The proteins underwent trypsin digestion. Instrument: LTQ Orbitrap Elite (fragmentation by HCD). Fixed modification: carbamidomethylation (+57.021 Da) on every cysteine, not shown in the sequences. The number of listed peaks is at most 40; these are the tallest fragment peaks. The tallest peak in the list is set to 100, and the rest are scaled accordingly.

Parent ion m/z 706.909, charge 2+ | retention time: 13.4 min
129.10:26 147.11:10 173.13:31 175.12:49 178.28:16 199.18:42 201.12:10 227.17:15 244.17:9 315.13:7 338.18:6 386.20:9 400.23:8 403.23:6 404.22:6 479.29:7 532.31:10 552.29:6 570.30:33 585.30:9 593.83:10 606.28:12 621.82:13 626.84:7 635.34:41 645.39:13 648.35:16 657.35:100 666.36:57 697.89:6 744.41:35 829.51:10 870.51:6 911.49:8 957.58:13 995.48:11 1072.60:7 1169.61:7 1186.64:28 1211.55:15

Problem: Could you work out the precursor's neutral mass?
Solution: 1411.803 Da, found by subtracting 1.00728 from the m/z and multiplying the difference by 2.

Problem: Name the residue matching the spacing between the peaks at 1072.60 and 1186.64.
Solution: The separation is 114.04, consistent with asparagine (N) at residue mass 114.04.

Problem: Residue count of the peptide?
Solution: 13 amino acid residues.

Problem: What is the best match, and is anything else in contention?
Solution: IINDGAAILKQEK
Posterior probability: 0.99

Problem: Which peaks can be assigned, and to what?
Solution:
- 129.10: y1-18
- 147.11: y1
- 199.18: a2
- 227.17: b2
- 315.13: int DGAA
- 386.20: y3-18
- 479.29: y9^2
- 532.31: y4
- 593.83: y11^2
- 645.39: y5
- 829.51: y7
- 957.58: y9
- 1072.60: y10
- 1169.61: y11-17
- 1186.64: y11

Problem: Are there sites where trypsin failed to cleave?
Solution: missed=1; after K10.

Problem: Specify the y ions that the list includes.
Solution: y1, y4, y5, y7, y9, y10 and y11.

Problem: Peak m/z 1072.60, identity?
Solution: The identity of the m/z 1072.60 peak is y10: the last 10 residues (DGAAILKQEK), charge 1+.

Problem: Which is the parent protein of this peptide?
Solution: Serine/threonine-protein phosphatase 2B catalytic subunit gamma isoform (Ppp3cc, P48455), residues 60 to 72.